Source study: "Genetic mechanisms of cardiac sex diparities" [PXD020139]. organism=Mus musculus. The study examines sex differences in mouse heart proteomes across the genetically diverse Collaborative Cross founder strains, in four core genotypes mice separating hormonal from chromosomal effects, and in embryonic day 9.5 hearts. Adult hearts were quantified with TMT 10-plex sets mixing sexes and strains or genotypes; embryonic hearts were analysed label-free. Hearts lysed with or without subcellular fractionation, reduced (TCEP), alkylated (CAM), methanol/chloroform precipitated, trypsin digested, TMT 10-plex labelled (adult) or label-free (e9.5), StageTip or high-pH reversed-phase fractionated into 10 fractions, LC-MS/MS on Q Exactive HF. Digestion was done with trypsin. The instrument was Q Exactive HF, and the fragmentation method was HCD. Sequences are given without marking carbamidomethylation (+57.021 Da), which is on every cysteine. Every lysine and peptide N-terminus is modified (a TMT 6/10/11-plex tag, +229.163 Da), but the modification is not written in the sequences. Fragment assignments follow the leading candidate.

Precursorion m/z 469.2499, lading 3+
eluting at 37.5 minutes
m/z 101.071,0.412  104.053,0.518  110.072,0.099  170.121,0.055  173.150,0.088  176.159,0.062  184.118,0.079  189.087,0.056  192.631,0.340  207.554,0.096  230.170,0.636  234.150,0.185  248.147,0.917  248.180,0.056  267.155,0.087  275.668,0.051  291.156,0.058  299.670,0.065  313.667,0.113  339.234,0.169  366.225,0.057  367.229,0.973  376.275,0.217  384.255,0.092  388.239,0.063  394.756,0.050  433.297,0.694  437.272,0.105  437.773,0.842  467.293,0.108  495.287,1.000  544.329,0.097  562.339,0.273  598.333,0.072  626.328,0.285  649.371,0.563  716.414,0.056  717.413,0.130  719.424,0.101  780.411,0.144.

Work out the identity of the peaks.
  495.287 b2
  367.229 b1
  248.147 b2 2+
  433.297 y2
  230.170 intact tag
  649.371 y4
  104.053 M immonium
  101.071 Q immonium
  626.328 b3
  562.339 y3
  376.275 y1
  339.234 a1
  780.411 y5
  313.667 b3 2+
  467.293 a2
  110.072 H immonium
  544.329 y3-H2O
  184.118 b1 2+
  598.333 a3

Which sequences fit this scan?
HQMMSEGK (confidence 99%)

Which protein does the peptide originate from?
Titin (Ttn, A2ASS6), residues 14746 to 14753.

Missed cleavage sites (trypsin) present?
It has none.

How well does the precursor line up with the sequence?
Calculated m/z: 469.2493; error: +1.4 ppm.